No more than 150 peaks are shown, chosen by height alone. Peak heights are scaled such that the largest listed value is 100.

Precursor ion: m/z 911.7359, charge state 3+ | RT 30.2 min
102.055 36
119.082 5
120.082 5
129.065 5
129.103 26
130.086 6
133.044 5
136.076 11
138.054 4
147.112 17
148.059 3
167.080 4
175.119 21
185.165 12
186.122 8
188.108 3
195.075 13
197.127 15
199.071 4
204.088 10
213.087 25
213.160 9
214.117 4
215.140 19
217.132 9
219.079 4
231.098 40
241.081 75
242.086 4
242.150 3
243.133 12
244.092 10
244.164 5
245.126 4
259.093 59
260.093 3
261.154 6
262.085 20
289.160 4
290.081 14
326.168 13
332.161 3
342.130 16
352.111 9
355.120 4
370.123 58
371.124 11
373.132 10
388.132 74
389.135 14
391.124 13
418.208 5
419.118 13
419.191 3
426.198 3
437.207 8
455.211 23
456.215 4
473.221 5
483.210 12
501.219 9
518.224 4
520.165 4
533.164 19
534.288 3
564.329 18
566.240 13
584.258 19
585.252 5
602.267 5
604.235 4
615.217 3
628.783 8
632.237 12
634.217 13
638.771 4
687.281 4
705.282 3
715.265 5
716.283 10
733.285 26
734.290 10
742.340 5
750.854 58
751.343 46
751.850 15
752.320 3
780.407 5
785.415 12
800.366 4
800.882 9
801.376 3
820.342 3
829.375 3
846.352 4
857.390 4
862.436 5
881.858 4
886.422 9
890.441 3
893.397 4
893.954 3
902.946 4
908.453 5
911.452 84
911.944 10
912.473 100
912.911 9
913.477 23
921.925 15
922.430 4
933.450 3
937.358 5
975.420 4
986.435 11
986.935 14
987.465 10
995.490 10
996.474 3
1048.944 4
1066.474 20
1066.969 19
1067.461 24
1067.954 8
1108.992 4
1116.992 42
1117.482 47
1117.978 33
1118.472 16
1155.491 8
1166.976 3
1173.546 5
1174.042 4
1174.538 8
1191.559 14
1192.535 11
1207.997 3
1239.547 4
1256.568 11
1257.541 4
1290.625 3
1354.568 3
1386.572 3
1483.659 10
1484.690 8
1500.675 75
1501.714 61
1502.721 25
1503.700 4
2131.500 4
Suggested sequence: EEEITC(cam)EENVPFTC(cam)SQTDRFNK
Confidence in the match: 0.99
Calculated mass: 2732.1694 Da
Error: +6.0 ppm
Share of listed intensity explained: 50%
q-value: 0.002
Precursor neutral mass: 2732.186 Da
Matched peaks: [(1500.675, "y12"), (241.081, "b2-H2O"), (388.132, "b3"), (259.093, "b2"), (750.854, "y12++"), (370.123, "b3-H2O"), (1116.992, "y18++"), (231.098, "a2"), (102.055, "a1"), (129.103, "y1-H2O"), (1067.461, "y17++ M+2"), (262.085, "internal TC(cam)"), (1066.474, "y17++"), (584.258, "b5-H2O"), (533.164, "internal C(cam)EEN"), (1066.969, "y17++ M+1"), (215.140, "internal IT"), (564.329, "y4"), (147.112, "y1"), (921.925, "y15++"), (197.127, "internal VP"), (290.081, "internal C(cam)E"), (986.935, "y16++ M+1"), (389.135, "b3 M+1"), (243.133, "internal EI"), (483.210, "b4-H2O"), (986.435, "y16++"), (1256.568, "y10"), (371.124, "b3-H2O M+1"), (1483.659, "y12-NH3"), (995.490, "y8"), (373.132, "internal EEN"), (244.092, "internal EN"), (501.219, "b4"), (217.132, "internal PF-CO"), (186.122, "internal NV-CO"), (1067.954, "y17++ M+3"), (1174.538, "y19++ M+2"), (628.783, "y10++"), (130.086, "y1-NH3"), (261.154, "y2"), (133.044, "imm(C(cam))"), (780.407, "y6"), (742.340, "y12-NH3++"), (120.082, "imm(F)"), (602.267, "b5"), (1173.546, "y19++"), (908.453, "y7"), (473.221, "a4"), (922.430, "y15++ M+1"), (1174.042, "y19++ M+1"), (214.117, "internal NV"), (245.126, "internal PF"), (857.390, "y14++"), (1239.547, "y10-NH3"), (242.086, "b2-H2O M+1"), (890.441, "y7-H2O")]

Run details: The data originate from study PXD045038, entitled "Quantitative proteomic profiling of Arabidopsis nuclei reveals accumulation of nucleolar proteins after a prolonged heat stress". This one is from Arabidopsis thaliana. The sample: strain: Col-0; material: seedling nuclei; time: 15-day-old seedlings; medium: MS medium with 1% sucrose; extract: nuclear protein extract. Peptides were generated by digestion with trypsin. Which instrument? Q Exactive Plus.